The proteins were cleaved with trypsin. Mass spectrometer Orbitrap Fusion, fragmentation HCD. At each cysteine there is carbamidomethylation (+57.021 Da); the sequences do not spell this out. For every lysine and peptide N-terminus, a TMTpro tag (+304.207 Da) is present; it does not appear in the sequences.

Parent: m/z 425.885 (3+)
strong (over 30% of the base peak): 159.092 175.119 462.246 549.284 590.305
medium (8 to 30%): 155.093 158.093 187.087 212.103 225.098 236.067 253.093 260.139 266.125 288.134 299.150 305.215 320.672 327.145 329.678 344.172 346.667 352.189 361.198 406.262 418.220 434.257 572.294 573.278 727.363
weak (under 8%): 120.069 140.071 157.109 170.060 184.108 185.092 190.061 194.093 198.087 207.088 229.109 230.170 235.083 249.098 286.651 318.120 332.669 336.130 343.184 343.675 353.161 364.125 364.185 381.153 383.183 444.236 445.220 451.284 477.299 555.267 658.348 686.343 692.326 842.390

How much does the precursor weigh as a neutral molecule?
The expression (m/z − 1.00728) × 3 evaluates to 1274.633 Da.

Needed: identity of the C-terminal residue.
R, arginine.

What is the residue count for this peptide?
A total of 7 residues.

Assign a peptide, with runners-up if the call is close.
  EDHQTWR, confident

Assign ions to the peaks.
157.11 [y1-H2O], 158.09 [y1-NH3], 159.09 [immonium W], 175.12 [y1], 225.10 [internal DH-CO], 253.09 [internal DH], 260.14 [internal TW-CO], 266.13 [internal HQ], 286.65 [y4-H2O²⁺], 288.13 [internal TW], 305.22 [intact tag], 343.68 [b3²⁺], 344.17 [y2-NH3], 361.20 [y2], 364.19 [y5²⁺], 381.15 [internal DHQ], 406.26 [a1], 434.26 [b1], 444.24 [y3-H2O], 445.22 [y3-NH3], 462.25 [y3], 549.28 [b2], 572.29 [y4-H2O], 573.28 [y4-NH3], 590.31 [y4], 658.35 [a3], 686.34 [b3], 727.36 [y5], 842.39 [y6]

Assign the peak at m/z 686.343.
For m/z 686.343, the assignment is b3: the first 3 residues (EDH), charge 1+.

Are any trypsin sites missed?
No missed cleavages.

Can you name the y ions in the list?
y1, y2, y3, y4, y5 and y6.